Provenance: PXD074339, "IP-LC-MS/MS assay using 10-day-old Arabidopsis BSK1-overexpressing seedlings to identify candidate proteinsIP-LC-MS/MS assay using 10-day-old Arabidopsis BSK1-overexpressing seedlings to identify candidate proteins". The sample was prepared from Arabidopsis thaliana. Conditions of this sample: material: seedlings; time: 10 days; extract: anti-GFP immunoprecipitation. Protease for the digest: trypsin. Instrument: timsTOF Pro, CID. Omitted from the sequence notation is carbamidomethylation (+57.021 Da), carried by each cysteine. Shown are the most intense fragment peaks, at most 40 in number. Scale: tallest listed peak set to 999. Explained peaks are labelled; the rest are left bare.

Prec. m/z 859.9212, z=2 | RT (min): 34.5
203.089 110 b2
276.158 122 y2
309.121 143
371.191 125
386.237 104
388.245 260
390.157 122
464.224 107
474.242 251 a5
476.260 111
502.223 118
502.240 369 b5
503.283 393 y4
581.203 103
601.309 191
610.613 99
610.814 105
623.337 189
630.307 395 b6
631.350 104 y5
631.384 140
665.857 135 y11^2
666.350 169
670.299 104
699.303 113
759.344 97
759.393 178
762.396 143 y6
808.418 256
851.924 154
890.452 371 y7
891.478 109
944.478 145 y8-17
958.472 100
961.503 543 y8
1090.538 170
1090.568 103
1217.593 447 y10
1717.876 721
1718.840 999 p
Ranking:
  AMADLQQAQMQNLEK, probability 0.99
Mods: none
Molecular formula: C70H119N21O25S2
Calculated mass: 1717.8127 Da
Precursor mass error: +8.8 ppm
Matched intensity: 52%
Bond coverage: 10 of 14
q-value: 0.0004
Observed mass: 1717.828 Da
Order not fixed by the main ion series: A1-M2, A3-D4, N12-L13, E14-K15